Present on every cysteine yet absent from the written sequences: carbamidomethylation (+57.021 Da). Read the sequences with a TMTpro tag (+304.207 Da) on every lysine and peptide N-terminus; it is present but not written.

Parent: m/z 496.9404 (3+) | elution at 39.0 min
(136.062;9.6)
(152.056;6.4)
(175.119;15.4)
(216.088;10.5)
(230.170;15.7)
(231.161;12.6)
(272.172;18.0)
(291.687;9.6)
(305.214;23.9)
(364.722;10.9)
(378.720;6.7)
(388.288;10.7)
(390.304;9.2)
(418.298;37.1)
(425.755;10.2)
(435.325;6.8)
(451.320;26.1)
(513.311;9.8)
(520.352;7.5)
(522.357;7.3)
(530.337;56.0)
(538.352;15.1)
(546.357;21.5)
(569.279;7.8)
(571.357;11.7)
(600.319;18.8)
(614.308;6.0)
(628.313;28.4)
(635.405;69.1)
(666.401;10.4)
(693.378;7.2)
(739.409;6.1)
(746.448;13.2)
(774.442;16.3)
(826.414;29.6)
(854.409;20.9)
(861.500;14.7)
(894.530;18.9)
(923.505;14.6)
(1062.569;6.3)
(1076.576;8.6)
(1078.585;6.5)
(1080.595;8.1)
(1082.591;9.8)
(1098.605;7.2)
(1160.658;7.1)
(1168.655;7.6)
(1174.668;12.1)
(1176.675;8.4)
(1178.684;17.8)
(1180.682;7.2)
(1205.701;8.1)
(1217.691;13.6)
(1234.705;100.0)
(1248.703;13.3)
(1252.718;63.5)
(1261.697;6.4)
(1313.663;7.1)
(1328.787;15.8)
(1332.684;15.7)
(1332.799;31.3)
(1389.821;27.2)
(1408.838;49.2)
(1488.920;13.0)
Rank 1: RS[Phospho]PEPSK
ID confidence: almost certain, 99%
Formula: C49[13C]14H108N13[15N]4O21P
Calculated monoisotopic mass: 1487.7994 Da
Error: -0.0 ppm
Share of listed intensity explained: 29%
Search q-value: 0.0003
Protein match: Nuclear receptor corepressor 2 (Ncor2, Q9WU42)
Residues: 2160-2166
Observed mass: 1487.799 Da
Annotated peaks:
m/z 635.405: y3
m/z 530.337: b2-98
m/z 826.414: a4
m/z 628.313: b2
m/z 451.320: y1
m/z 305.214: intact tag
m/z 854.409: b4
m/z 600.319: a2
m/z 538.352: y2
m/z 861.500: y5
m/z 231.161: b1^2
m/z 378.720: b4-98^2

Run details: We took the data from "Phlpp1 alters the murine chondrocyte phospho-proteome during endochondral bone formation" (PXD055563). The sample under study is from Mus musculus. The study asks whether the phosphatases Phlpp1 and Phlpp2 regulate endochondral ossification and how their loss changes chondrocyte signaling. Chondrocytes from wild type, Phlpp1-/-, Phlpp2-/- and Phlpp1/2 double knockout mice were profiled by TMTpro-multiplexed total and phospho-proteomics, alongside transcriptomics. Recorded for this sample: material: chondrocytes; extract: phosphopeptide enriched (Fe-NTA); fraction: 06. For digestion, trypsin was used. Acquired on Orbitrap Fusion Lumos.